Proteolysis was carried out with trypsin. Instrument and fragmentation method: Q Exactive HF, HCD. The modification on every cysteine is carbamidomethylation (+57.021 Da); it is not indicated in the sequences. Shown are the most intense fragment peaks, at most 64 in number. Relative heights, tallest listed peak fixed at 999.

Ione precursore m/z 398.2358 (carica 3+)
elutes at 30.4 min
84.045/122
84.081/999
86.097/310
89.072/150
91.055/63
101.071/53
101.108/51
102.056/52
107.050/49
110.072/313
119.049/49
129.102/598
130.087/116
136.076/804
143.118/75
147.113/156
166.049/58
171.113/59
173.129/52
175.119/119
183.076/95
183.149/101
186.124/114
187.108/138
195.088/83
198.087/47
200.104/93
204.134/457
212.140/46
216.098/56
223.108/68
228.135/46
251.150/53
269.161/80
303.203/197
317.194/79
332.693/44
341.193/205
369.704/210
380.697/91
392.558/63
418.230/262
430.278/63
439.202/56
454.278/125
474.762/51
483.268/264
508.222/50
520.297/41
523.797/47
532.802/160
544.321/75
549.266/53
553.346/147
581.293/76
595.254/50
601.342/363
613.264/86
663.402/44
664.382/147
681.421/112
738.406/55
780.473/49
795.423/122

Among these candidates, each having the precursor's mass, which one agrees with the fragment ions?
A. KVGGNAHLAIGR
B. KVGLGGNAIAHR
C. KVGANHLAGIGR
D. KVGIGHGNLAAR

Pick D, KVGIGHGNLAAR. Tally of matched b and y ions: 3 for A, 7 for B, 3 for C and 10 for D.

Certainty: secure, 99%
Marked peaks: 175.119 [y_1]; 317.194 [y_3]; 430.278 [y_4]; 544.321 [y_5]; 601.342 [y_6]; 738.406 [y_7]; 369.704 [y_7^2+]; 795.423 [y_8]; 483.268 [y_10^2+]; 532.802 [y_11^2+]; 101.108 [a_1]; 392.558 [precursor-17^3+]; 228.135 [internal GIG]; 84.081 [imm K-17]; 86.097 [imm L/I]; 110.072 [imm H]
Likely co-fragmented peptide: AQGGTVQVIHGK, 3+, precursor 398.89. Ions: 147.113 [y_1]; 200.104 [b_2]; 204.134 [y_2]; 341.193 [y_3]; 454.278 [y_4]; 553.346 [y_5]; 780.473 [y_7]